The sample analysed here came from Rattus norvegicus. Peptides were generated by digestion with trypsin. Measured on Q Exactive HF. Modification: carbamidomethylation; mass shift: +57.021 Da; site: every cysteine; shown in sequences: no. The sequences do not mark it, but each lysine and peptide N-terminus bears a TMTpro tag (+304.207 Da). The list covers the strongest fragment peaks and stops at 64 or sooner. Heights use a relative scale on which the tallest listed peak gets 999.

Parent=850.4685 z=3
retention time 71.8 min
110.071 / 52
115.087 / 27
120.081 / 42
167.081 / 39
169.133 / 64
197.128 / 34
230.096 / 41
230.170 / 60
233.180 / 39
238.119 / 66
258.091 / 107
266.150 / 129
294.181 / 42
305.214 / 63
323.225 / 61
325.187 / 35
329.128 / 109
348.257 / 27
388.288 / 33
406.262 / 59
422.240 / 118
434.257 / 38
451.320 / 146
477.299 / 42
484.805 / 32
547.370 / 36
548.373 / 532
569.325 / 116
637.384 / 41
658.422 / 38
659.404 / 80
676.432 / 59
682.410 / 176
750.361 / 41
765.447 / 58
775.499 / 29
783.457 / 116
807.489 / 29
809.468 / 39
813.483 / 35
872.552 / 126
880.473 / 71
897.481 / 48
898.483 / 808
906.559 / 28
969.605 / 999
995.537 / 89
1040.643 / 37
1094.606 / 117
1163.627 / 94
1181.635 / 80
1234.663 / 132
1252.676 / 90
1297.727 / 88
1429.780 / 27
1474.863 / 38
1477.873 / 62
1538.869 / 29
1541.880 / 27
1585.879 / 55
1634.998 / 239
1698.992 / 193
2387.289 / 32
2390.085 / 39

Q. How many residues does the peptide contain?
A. 18 residues.

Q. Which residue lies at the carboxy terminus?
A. Lysine, K.

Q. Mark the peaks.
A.
451.320,y1 +K
548.373,y2 +P
676.432,y3 +Q
775.499,y4 +V
872.552,y5 +P
969.605,y6 +P
1040.643,y7 +A
1297.727,y9 +PC
406.262,b1 +T
569.325,b2 +Y
682.410,b3 +I
783.457,b4 +T
898.483,b5 +D
995.537,b6 +P
1094.606,b7 +V
1181.635,b8 +S
1252.676,b9 +A
658.422,y3-H2O
659.404,y3-NH3
765.447,b4-H2O
880.473,b5-H2O
1163.627,b8-H2O
1234.663,b9-H2O
169.133,PV-CO internal
197.128,PV internal
230.096,PC-CO internal
258.091,PC internal
266.150,APP internal
294.181,PPV internal
325.187,PVQ internal
329.128,APC internal
422.240,PPVQ internal
305.214,tag ion

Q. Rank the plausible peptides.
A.
1) TYITDPVSAPCAPPVQPK | 0.99